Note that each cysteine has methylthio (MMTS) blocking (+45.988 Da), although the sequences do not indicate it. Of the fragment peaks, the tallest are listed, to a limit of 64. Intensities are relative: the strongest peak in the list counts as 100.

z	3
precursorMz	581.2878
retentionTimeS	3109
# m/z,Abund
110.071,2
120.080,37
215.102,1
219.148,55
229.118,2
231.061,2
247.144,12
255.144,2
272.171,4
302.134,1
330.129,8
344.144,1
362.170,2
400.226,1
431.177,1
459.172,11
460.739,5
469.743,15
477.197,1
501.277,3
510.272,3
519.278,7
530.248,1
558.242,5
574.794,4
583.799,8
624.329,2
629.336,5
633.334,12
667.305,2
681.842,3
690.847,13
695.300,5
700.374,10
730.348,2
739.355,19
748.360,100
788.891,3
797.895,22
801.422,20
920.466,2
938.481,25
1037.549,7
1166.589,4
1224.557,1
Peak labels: {"H immonium": 110.071, "F immonium": 120.080, "internal VD": 215.102, "a2": 219.148, "internal VE": 229.118, "internal DD": 231.061, "b2": 247.144, "y2-NH3": 255.144, "y2": 272.171, "internal VDD": 330.129, "internal DVE": 344.144, "b3": 362.170, "y3": 400.226, "internal DDVE": 459.172, "y8-H2O++": 460.739, "y8++": 469.743, "b4": 477.197, "y4": 501.277, "y9-H2O++": 510.272, "y9++": 519.278, "y10-H2O++": 574.794, "y10++": 583.799, "y11-H2O++": 624.329, "y5": 629.336, "y11++": 633.334, "y12-H2O++": 681.842, "y12++": 690.847, "y6": 700.374, "y13-H2O++": 739.355, "y13++": 748.360, "y14-H2O++": 788.891, "y14++": 797.895, "y7": 801.422, "y8-H2O": 920.466, "y8": 938.481, "y9": 1037.549, "y10": 1166.589, "b11-NH3": 1224.557}
Candidates: {"FVDDVEVHTAQTQPR": "confident"}
Modifications: none
Elemental formula: C75H116N22O26
Error: -0.9 ppm
Share of listed intensity explained: 96%
Backbone bonds with an ion: 13 of 14
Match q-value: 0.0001
Order taken from the database: P14-R15

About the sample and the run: The protease used was trypsin. Acquired on LTQ Orbitrap Elite.